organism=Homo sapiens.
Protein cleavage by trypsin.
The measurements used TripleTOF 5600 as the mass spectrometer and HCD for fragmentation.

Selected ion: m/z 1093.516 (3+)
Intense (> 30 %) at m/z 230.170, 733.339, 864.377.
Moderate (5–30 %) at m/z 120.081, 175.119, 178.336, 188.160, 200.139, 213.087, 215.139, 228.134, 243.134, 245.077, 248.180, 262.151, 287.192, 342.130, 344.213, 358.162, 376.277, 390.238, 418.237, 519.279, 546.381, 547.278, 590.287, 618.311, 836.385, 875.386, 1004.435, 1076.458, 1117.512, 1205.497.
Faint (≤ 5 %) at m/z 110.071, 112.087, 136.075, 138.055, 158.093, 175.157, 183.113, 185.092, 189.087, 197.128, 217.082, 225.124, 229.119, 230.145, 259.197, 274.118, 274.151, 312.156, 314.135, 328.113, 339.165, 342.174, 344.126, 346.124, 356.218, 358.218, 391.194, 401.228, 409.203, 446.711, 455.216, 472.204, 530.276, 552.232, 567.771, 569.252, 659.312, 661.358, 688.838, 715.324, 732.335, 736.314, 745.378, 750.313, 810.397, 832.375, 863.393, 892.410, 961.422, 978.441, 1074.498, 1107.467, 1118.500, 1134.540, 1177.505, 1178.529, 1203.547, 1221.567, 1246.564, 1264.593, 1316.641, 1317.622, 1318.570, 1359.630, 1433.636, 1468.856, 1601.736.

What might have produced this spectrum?
(tmt)-GMEADMPDEINIDELLELESEEERSR
Conf.: 99%
Competing matches: none

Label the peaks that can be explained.
imm. R-NH3 at 112.087 | y1-NH3 at 158.093 | y1 at 175.119 | internal PD-CO at 185.092 | internal ES-CO at 189.087 | internal IN-CO at 200.139 | internal PD at 213.087 | internal EI-CO at 215.139 | internal ES at 217.082 | internal EI-H2O at 225.124 | internal IN at 228.134 | internal ID at 229.119 | whole tag at 230.170 | internal EI at 243.134 | internal DE at 245.077 | a1 at 259.197 | y2 at 262.151 | y4(2+) at 274.151 | b1 at 287.192 | internal ESE-H2O at 328.113 | internal PDE at 342.130 | internal DMP at 344.126 | internal ESE at 346.124 | internal ELL at 356.218 | internal DEI at 358.162 | a2 at 390.238 | y3-NH3 at 401.228 | b2 at 418.237 | y7(2+) at 446.711 | internal PDEI at 455.216 | internal DEIN at 472.204 | a3 at 519.279 | y4-NH3 at 530.276 | b3 at 547.278 | y9(2+) at 567.771 | b4 at 618.311 | y5-NH3 at 659.312 | y11(2+) at 688.838 | b5-H2O at 715.324 | b5 at 733.339 | y12(2+) at 745.378 | a6 at 836.385 | b6 at 864.377 | y7-NH3 at 875.386 | y7 at 892.410 | b7 at 961.422 | y8-NH3 at 1004.435 | b8 at 1076.458 | y9-NH3 at 1117.512 | y9 at 1134.540 | a9 at 1177.505 | b9 at 1205.497 | y10-NH3 at 1246.564 | y21-H2O(2+) at 1264.593 | b10 at 1318.570 | y11-NH3 at 1359.630